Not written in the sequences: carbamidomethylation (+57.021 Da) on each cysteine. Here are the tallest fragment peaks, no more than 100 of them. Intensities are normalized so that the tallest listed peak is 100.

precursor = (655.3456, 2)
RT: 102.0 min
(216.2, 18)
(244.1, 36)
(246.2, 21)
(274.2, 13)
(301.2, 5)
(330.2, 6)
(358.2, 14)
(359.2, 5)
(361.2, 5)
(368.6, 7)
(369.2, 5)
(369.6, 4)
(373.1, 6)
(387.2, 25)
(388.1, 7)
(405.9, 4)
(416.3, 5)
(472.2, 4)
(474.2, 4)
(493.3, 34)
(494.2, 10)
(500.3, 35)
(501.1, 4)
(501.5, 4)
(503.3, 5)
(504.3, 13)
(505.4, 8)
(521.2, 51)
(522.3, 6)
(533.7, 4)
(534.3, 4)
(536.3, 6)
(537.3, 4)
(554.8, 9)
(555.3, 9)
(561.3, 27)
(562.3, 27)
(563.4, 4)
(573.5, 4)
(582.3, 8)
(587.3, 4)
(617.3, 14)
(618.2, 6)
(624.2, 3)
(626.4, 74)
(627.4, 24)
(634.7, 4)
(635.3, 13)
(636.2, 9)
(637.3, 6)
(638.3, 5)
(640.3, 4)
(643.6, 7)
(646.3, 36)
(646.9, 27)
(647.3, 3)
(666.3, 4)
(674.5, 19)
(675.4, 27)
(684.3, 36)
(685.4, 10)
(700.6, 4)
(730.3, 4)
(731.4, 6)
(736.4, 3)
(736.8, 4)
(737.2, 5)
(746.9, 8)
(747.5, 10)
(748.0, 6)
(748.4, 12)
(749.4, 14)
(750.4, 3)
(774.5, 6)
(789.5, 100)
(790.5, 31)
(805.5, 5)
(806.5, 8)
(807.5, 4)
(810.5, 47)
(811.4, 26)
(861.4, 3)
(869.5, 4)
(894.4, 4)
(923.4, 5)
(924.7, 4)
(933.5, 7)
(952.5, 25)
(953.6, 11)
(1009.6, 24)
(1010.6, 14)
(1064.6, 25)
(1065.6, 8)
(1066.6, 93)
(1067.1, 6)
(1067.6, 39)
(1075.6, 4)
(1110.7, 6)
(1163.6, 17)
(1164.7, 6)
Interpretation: GWGGYYPLGLVK - 0.99
Modifications: none; Elemental formula: C65H92N14O15; Explained intensity: 53%; Bond coverage: 8 of 11; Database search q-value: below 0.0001; Organism: Prymnesium parvum; Order taken from the database: G1-W2, P7-L8, G9-L10
Peak labels: 216.2 (a2) | 244.1 (b2) | 246.2 (y2) | 301.2 (b3) | 330.2 (a4) | 358.2 (b4) | 416.3 (y4) | 493.3 (a5) | 503.3 (b5-H2O) | 521.2 (b5) | 522.3 (b5 isotope) | 626.4 (y6) | 627.4 (y6 isotope) | 646.3 (prec-H2O++) | 666.3 (b6-H2O) | 684.3 (b6) | 685.4 (b6 isotope) | 789.5 (y7) | 790.5 (y7 isotope) | 894.4 (b8) | 923.4 (a9) | 933.5 (b9-H2O) | 952.5 (y8) | 953.6 (y8 isotope) | 1009.6 (y9) | 1010.6 (y9 isotope) | 1064.6 (b10) | 1065.6 (b10 isotope) | 1066.6 (y10) | 1163.6 (b11) | 1164.7 (b11 isotope)

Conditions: The sample originates from Prymnesium parvum. Bottom-up label-free proteomics of the haptophyte alga Prymnesium parvum strain 12B1, aimed at finding tryptic peptides that confirm expression of the putative giant PKZILLA polyketide synthase proteins. One cell pellet was digested and injected three times as technical replicates. Recorded for this sample: strain: 12B1; material: lyophilized cell pellet; extract: tryptic peptides (urea/SDS lysate). The proteins underwent trypsin digestion. Run on Orbitrap Fusion, fragmented with CID. Fragments were measured at unit resolution, so match them within 0.5 m/z.